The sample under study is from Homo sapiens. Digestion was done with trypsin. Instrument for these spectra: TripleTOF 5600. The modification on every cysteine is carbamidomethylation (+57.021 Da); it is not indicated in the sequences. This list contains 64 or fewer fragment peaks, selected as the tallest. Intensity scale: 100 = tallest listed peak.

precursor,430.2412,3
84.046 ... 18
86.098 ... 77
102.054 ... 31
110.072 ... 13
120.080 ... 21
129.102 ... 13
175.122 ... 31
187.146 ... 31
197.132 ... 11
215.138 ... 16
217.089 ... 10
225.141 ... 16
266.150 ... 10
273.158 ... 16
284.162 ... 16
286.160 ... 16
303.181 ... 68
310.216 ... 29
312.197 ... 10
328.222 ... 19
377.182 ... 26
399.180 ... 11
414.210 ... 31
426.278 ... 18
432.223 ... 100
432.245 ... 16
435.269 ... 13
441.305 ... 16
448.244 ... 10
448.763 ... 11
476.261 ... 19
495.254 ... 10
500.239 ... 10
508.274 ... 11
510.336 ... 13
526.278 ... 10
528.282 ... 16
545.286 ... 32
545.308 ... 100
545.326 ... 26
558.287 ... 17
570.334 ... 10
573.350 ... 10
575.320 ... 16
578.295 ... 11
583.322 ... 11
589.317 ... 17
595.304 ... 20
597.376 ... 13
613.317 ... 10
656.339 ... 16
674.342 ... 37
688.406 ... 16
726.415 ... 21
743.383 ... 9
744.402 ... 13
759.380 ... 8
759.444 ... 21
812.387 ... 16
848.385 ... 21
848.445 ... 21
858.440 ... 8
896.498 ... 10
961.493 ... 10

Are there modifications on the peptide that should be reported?
No, none.

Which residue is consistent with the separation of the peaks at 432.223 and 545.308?
The observed gap, 113.085, agrees with the residue mass of leucine or isoleucine (L/I), 113.084.

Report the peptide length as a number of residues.
Peptide length = 11 residues.

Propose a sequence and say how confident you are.
LTLLSSELEQR
Confidence in the match: 99%
Other candidates: none found

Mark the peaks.
84.046: imm. E-H2O
86.098: imm. L/I
102.054: imm. E
175.122: y1
187.146: a2
197.132: b2-H2O
215.138: b2
273.158: y4²⁺
303.181: y2
310.216: b3-H2O
328.222: b3
414.210: y3-H2O
432.223: y3
441.305: b4
510.336: b5-H2O
528.282: y4-NH3
545.308: y4
656.339: y5-H2O
674.342: y5
726.415: b7-H2O
744.402: b7
961.493: y8